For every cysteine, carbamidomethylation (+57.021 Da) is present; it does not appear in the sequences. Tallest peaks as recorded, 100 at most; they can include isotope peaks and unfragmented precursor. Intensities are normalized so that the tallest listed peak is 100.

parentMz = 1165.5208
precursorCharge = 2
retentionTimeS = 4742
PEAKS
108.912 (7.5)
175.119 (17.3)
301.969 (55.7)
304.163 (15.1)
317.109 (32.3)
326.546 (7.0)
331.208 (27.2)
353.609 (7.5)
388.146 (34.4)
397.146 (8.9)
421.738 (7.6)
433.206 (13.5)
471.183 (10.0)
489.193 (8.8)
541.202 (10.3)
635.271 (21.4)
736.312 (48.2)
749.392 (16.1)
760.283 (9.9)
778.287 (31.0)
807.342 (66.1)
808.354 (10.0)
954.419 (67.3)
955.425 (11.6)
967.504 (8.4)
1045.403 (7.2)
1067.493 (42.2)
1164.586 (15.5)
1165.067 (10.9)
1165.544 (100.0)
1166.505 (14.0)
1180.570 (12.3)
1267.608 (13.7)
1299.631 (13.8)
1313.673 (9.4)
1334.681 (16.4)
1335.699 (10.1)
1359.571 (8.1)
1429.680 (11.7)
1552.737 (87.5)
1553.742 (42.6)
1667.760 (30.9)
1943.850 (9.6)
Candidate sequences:
  SNDATSSDPSTSLLFATSDEER, firm, 99%
Modifications: none; Elemental formula: C94H148N26O43; Calculated monoisotopic mass: 2329.0194 Da; Share of listed intensity explained: 63%; Bonds covered: 15 of 21; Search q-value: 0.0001; Observed mass: 2329.027 Da; Order taken from the database: S1-D3, P9-T11, S18-D19
Ions assigned: 175.119: y1, 304.163: y2, 433.206: y3, 635.271: y5, 736.312: y6, 807.342: y7, 954.419: y8, 1067.493: y9, 1180.570: y10, 1267.608: y11, 1552.737: y14, 1667.760: y15, 317.109: b3, 388.146: b4, 489.193: b5, 778.287: b8, 471.183: b5-H2O, 760.283: b8-H2O, 1045.403: b11-H2O, 1359.571: b14-NH3, 955.425: y8 isotope, 1553.742: y14 isotope

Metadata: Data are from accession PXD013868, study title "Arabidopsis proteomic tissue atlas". Sample species: Arabidopsis thaliana. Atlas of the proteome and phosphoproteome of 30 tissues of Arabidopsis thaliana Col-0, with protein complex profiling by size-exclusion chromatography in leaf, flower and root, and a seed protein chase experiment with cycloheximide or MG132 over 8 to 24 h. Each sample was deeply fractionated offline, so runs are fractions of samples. The digest was prepared with trypsin. These are HCD spectra acquired on Q Exactive HF.